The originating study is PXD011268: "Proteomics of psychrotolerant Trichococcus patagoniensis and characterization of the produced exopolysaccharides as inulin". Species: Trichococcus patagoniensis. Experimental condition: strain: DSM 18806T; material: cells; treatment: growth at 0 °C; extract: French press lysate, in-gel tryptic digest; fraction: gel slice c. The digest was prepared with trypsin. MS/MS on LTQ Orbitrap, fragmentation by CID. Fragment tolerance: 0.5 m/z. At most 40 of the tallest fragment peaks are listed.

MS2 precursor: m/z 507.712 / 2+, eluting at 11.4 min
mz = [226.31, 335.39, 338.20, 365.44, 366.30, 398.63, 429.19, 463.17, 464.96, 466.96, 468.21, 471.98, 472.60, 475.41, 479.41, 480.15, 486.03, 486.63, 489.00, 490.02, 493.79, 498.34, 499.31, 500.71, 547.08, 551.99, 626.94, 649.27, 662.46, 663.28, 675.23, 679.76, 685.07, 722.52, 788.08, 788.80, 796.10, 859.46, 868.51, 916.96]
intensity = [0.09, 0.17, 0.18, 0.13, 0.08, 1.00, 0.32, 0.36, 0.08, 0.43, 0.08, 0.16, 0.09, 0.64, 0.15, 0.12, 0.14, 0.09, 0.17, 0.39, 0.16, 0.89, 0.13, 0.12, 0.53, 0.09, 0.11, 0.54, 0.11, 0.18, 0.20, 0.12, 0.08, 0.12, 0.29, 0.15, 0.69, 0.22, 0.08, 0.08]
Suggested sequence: AFM(+15.99)ADQC(+57.02)R
Match probability: 0.99
Monoisotopic mass: 1013.4059 Da
Bond coverage: 3 of 7
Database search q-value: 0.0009
From protein: Histidinol phosphate aminotransferase (C8U37_12040, A0A2T5ID98)
Protein positions: 238-245
Protein's organism: Trichococcus patagoniensis
Neutral mass: 1013.409 Da
Peak annotations: a3+ at 338.20; y6++ at 398.63; y3+ at 463.17; prec-H2O++ at 498.34; y5+ at 649.27; b6-NH3+ at 663.28; y6+ at 796.10